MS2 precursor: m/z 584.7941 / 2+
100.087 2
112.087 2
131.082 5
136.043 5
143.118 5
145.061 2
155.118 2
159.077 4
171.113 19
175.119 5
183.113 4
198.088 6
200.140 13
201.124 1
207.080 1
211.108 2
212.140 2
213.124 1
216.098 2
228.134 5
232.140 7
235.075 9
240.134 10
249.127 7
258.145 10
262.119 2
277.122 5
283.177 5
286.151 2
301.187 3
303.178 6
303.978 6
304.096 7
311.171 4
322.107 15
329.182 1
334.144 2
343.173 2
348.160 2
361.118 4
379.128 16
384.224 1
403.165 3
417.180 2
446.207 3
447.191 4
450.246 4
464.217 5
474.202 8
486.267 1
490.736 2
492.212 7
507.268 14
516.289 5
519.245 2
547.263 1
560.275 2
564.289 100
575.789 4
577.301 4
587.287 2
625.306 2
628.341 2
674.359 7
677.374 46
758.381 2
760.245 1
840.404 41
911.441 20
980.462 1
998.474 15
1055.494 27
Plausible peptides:
- LGSAM(+31.99)IGGFAGR (0.90)
PTMs: dioxidation on M5
Calculated mass: 1167.5706 Da
Intensity explained: 84%
Cleavages seen: 11 of 11
Protein: Myelin expression factor 2 (Myef2, Q8C854)
Taxon: Mus musculus
Observed mass: 1167.574 Da
Order not shown by the fragments: none
Fragment ions: y6+ 564.289, y7+ 677.374, y8+ 840.404, y11+ 1055.494, y9+ 911.441, b2+ 171.113, internal GSAM(+31.99) 379.128, internal SAM(+31.99) 322.107, y10+ 998.474, y5+ 507.268, b3+ 258.145, b3-H2O+ 240.134, internal AM(+31.99) 235.075, b5-H2O+ 474.202, b5+ 492.212, internal SAM(+31.99)-H2O 304.096, y2+ 232.140, internal M(+31.99)I-CO 249.127, y3+ 303.178, internal GSA-H2O 198.088, a5+ 464.217, internal SA-CO 131.082, internal IGG 228.134, y1+ 175.119, a2+ 143.118, internal M(+31.99)I 277.122, b4-H2O+ 311.171, internal SA 159.077, y4+ 450.246, parent-H2O++ 575.789, a4+ 301.187, y10-H2O++ 490.736, internal GS 145.061, y3-NH3+ 286.151, internal AM(+31.99)I 348.160, internal GGF 262.119, internal GSA 216.098, y11-H2O++ 519.245, internal M(+31.99)IG 334.144, imm(R-NH3) 112.087, b6-H2O+ 587.287, b4+ 329.182, internal AM(+31.99)-CO 207.080, y10-H2O+ 980.462, y6-NH3+ 547.263

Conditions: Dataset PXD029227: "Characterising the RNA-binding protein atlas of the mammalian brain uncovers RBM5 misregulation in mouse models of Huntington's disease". The biological material was derived from Mus musculus. Recorded for this sample: material: brain hemisphere dissociated cells; genotype: wild type (R6/2 littermate); treatment: UV cross-linked (254 nm); extract: oligo(dT) pull-down of RNA-bound peptides; method: Q Exactive HF, C18 nanoLC, DDA. Enzyme: trypsin. For these spectra the fragmentation method was HCD.